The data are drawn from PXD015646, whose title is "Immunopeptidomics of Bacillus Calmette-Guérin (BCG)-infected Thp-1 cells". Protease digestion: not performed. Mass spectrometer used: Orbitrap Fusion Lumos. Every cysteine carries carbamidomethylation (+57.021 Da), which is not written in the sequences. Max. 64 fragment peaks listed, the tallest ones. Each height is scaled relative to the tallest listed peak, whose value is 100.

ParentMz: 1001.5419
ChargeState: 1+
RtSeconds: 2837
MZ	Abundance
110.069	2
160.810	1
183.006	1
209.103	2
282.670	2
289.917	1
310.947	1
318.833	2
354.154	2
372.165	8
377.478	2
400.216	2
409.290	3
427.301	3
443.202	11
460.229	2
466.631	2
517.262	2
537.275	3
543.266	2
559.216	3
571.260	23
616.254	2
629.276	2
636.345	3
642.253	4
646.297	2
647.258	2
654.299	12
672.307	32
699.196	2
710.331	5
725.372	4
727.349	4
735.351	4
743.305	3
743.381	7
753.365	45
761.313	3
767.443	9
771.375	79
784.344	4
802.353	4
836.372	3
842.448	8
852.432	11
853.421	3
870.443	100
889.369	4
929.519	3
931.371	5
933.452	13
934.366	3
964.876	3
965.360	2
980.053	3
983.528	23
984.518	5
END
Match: FSHAQTVVL
Conf.: 0.99
Close rivals: none found
Monoisotopic mass: 1000.5342 Da; Mass error: +0.4 ppm; Intensity explained: 77%; Bond coverage: 7 of 8; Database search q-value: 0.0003; Observed mass: 1000.535 Da
Peak identities: imm. H = 110.07; int HA = 209.10; b3 = 372.17; int AQTV = 400.22; b4 = 443.20; a5 = 543.27; b5 = 571.26; b6-18 = 654.30; b6 = 672.31; a7 = 743.38; b7-18 = 753.37; y7 = 767.44; b7 = 771.38; a8 = 842.45; b8-18 = 852.43; b8-17 = 853.42; b8 = 870.44; precursor-18 = 983.53; precursor-17 = 984.52